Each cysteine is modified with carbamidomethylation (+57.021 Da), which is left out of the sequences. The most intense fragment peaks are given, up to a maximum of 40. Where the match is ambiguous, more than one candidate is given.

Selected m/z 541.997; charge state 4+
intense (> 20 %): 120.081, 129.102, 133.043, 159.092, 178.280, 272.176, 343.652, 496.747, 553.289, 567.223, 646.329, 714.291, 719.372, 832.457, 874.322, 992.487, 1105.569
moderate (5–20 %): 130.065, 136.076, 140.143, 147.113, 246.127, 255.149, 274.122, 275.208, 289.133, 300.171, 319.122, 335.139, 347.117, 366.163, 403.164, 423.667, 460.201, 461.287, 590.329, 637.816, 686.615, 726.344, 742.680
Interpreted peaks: 120.081 immonium F; 129.102 y1-H2O; 133.043 a1; 136.076 immonium Y; 147.113 y1; 159.092 immonium W; 246.127 int IC-CO; 272.176 int WI-CO; 274.122 int IC; 275.208 y2; 289.133 b2; 300.171 int WI; 319.122 int CW-CO; 347.117 int CW; 403.164 int CLE; 460.201 int CWI; 461.287 y3; 496.747 y7 2+; 553.289 y8 2+; 567.223 b4; 590.329 y4; 637.816 y9-NH3 2+; 646.329 y9 2+; 714.291 b5; 719.372 y5; 726.344 y10 2+; 832.457 y6; 874.322 b6; 992.487 y7; 1105.569 y8
Shortlist:
* CKYDFCWICLEEWKK (prob. 0.99)
Mods: only the fixed ones
Formula: C99H141N23O26S3
Matched intensity: 85%
Backbone bonds with an ion: 12 of 14
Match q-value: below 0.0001
Source protein: Ankyrin repeat and IBR domain-containing protein 1 (ANKIB1, Q9P2G1)
Organism: Homo sapiens
Observed mass: 2163.959 Da
Stretches of unproven order: C1-K2, Y3-D4

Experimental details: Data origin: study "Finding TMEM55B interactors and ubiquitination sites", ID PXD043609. The sample was prepared from Homo sapiens. Experimental condition: strain: U2OS; material: cells; genotype: overexpression of TMEM55B-GFP; extract: GFP immunoprecipitation, gel bands. Enzyme: trypsin. The peptide ions were fragmented by HCD; the mass spectrometer was Orbitrap Fusion Lumos.